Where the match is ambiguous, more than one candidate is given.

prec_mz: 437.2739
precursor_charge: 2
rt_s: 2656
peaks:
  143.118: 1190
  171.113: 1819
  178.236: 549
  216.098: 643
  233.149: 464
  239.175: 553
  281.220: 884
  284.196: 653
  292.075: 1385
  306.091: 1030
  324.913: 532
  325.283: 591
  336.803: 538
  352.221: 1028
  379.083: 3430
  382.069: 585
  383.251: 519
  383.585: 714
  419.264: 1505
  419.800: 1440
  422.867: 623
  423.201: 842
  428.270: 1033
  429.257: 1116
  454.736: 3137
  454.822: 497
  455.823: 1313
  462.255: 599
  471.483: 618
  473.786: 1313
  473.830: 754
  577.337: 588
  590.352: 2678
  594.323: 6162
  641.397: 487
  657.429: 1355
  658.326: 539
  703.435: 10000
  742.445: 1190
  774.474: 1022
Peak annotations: y2 +TL 233.149, y5 +AGT 462.255, y6 +K 590.352, y7 +I 703.435, y7^2 352.221, y8 +A 774.474, b2 +VA 171.113, b3 +I 284.196, b7 641.397, b8 +T 742.445, a2 143.118, parent-18^2 428.270
Candidates, best first: {"VAIKAGTTL": 0.99}
Elemental formula: C39H72N10O12 | Calculated mass: 872.5331 Da | Precursor mass error: +0.1 ppm | Bonds covered: 6 of 8 | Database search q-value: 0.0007 | Protein: Transmembrane protein 41B (TMEM41B, Q5BJD5) | Organism: Homo sapiens | Precursor neutral mass: 872.533 Da | Residues whose order the peaks leave open: A5-T7

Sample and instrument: Derived from Homo sapiens. Digestion enzyme: none used. Tandem mass spectra were obtained on LTQ Orbitrap by means of CID fragmentation.